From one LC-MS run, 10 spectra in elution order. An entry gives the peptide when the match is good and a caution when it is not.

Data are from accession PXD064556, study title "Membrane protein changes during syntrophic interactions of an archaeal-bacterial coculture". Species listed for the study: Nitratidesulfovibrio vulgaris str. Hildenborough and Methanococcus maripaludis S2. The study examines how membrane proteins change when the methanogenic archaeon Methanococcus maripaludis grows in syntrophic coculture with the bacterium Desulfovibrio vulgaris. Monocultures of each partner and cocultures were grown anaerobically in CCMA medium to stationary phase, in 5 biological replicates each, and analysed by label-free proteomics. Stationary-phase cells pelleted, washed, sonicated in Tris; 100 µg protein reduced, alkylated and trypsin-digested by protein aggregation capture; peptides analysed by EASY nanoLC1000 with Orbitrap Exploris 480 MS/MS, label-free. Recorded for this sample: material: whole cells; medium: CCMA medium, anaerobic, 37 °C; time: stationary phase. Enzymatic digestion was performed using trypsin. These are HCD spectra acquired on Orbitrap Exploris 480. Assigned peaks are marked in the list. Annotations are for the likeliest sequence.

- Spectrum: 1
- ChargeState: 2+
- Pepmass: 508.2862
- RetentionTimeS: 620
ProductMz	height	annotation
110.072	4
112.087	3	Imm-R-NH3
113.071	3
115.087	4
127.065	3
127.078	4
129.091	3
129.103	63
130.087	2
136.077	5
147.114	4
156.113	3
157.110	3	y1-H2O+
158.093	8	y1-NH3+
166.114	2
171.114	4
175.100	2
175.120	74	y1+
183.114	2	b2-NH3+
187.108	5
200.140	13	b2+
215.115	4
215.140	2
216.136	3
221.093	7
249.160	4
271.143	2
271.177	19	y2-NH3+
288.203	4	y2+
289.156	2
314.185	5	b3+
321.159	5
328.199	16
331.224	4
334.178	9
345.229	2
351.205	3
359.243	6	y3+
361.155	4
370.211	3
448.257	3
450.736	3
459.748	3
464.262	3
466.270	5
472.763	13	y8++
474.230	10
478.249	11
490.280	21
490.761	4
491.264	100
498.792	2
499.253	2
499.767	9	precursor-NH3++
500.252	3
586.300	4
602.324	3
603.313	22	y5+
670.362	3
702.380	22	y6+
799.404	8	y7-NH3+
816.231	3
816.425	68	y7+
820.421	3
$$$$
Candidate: AKNVEDAIR
Estimated confidence: 95%
Close rivals: n/a
Formula: C42H74N14O15 | Backbone bonds with an ion: 7 of 8

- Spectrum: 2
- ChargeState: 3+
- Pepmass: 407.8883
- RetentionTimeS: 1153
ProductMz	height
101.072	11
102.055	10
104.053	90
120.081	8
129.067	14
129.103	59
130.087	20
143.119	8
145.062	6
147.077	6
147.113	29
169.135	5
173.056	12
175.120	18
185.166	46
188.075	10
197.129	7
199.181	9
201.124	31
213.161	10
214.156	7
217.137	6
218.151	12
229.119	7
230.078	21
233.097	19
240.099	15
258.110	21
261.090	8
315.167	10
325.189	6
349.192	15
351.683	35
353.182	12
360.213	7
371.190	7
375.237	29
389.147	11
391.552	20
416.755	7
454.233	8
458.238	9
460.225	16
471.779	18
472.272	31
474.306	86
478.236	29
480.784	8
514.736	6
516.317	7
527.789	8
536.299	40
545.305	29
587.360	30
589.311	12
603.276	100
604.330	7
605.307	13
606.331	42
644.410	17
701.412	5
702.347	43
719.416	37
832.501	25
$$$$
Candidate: not identified

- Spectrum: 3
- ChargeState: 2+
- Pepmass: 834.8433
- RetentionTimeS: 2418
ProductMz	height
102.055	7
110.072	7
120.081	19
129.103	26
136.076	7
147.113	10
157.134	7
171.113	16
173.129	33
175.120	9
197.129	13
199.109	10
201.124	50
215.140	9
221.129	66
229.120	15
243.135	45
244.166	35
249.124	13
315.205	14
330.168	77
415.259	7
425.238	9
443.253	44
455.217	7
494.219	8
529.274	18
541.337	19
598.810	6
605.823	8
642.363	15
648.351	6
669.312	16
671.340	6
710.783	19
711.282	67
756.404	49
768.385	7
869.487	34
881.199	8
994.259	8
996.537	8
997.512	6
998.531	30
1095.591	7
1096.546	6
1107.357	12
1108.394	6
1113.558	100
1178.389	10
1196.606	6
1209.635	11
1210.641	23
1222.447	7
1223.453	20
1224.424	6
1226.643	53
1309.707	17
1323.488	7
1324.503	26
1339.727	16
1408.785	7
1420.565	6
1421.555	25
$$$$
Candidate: unknown

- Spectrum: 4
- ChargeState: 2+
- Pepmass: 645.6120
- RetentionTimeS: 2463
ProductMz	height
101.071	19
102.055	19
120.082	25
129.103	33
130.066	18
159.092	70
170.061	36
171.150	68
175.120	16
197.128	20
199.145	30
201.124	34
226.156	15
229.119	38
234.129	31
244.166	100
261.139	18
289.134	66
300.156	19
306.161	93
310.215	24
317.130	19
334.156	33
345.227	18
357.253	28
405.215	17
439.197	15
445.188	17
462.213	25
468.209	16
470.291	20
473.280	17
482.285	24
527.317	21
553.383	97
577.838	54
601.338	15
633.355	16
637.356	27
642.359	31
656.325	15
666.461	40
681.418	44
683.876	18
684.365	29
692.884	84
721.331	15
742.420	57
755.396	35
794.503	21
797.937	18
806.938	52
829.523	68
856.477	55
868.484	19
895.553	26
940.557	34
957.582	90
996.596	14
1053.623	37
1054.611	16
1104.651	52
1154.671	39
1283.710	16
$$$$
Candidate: unassigned

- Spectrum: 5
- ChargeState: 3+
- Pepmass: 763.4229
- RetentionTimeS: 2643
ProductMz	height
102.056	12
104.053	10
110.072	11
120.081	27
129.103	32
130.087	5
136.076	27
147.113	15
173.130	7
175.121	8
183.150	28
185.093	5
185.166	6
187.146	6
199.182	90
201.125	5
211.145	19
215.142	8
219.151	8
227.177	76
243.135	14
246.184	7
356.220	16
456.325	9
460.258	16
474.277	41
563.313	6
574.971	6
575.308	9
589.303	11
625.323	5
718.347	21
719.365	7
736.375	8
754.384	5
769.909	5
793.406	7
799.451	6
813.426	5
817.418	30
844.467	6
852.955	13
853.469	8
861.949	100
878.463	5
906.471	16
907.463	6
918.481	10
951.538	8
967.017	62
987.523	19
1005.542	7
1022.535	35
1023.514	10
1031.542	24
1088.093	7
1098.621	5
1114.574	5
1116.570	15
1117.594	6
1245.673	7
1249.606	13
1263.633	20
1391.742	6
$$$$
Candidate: no confident match

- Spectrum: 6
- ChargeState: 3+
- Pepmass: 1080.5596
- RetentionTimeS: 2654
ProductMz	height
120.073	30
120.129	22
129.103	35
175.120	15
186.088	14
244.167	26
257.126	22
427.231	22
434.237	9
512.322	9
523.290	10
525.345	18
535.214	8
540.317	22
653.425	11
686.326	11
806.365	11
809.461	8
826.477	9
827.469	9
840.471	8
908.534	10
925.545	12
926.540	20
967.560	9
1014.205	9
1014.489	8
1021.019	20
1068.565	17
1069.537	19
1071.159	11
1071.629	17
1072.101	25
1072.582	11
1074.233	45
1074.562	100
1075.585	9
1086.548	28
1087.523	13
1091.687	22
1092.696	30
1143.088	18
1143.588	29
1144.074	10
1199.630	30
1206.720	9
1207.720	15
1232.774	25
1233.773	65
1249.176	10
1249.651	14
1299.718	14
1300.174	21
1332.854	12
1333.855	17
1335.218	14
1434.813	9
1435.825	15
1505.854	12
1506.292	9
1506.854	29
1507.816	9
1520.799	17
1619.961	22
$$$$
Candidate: none found

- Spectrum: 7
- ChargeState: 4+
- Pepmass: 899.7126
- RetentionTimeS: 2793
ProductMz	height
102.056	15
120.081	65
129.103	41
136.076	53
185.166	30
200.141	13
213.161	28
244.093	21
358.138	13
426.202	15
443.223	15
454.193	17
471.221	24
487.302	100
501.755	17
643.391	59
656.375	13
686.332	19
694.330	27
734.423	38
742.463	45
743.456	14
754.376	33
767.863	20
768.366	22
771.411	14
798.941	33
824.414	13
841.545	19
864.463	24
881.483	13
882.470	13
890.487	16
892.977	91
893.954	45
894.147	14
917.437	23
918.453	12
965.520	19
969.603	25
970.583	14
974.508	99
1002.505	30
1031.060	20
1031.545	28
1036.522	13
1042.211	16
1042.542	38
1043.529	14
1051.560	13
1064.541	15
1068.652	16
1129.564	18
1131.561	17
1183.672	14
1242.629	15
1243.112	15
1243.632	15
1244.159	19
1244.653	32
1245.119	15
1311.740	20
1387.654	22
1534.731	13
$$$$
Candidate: not identified

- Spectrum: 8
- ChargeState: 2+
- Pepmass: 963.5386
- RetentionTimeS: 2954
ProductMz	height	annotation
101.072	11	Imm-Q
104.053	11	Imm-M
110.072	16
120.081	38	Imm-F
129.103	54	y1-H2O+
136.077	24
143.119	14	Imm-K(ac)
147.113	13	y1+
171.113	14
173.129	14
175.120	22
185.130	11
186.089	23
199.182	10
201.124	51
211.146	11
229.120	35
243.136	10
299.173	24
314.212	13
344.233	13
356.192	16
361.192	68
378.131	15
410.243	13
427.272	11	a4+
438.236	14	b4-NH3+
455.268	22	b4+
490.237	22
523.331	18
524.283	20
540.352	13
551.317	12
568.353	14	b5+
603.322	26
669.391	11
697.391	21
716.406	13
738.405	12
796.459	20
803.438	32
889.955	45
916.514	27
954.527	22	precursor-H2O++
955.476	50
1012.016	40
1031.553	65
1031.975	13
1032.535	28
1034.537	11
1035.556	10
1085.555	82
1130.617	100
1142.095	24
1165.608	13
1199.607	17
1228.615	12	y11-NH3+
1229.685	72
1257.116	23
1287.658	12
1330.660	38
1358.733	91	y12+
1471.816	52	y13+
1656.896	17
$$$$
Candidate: GK(+42.01)VQLLLTSPPFPMNNK
Estimated confidence: 45%
Close rivals: n/a

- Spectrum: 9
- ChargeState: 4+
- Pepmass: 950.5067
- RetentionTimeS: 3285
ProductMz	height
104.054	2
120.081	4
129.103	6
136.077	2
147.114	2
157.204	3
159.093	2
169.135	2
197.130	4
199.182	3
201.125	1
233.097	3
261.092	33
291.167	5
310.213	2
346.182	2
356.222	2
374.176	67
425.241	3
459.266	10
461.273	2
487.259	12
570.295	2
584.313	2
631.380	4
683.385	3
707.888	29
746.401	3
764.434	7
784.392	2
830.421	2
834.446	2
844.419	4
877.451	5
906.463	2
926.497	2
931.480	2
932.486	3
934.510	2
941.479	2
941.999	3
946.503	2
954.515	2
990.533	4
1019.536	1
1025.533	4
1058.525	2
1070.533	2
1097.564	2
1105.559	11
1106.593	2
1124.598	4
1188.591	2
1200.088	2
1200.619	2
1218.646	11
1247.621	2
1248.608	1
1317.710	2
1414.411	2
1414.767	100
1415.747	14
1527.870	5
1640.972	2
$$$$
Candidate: none found
Part of the spectrum fits: MEIIPVIDLMDGLAVSGK [z=2] - y1+ 147.114, b2+ 261.092, y3+ 291.167, b3+ 374.176, y5+ 461.273, b4+ 487.259, b5+ 584.313, y7+ 631.380, y8+ 746.401, y10+ 990.533, y11+ 1105.559, y12+ 1218.646, y13+ 1317.710, y14+ 1414.767

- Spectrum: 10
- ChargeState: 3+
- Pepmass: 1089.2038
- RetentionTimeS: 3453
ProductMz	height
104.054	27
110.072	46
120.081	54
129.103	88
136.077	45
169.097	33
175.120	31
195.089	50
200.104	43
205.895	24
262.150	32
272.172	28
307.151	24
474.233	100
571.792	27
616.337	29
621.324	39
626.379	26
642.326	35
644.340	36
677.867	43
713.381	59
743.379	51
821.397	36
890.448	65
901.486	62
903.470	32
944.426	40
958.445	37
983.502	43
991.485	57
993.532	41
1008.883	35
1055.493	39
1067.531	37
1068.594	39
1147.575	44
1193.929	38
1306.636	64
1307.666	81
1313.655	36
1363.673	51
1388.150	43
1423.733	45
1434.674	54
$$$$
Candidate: unassigned